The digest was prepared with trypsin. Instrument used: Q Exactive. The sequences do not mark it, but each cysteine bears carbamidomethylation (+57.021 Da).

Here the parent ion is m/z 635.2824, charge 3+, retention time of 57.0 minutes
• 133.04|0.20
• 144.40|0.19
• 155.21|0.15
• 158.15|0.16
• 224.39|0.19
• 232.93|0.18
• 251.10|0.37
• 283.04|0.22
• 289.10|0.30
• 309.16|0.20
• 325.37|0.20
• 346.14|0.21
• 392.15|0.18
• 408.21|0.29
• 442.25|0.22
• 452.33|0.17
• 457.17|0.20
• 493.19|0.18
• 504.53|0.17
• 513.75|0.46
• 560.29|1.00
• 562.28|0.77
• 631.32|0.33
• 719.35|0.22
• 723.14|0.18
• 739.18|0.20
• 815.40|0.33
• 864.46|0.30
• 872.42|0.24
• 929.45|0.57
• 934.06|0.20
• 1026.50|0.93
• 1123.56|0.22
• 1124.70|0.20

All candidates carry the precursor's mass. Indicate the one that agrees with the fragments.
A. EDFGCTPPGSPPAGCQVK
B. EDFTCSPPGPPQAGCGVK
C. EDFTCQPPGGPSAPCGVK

C, i.e. EDFTCQPPGGPSAPCGVK.

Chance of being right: 0.99
Matched peaks: 133.04 (imm(C(cam))) | 289.10 (int(CQ)) | 309.16 (int(PPGG)) | 392.15 (b3) | 408.21 (y8++) | 493.19 (b4) | 513.75 (y11++) | 560.29 (y5) | 562.28 (y12++) | 631.32 (y6) | 815.40 (y8) | 872.42 (y9) | 929.45 (y10) | 1026.50 (y11) | 1123.56 (y12)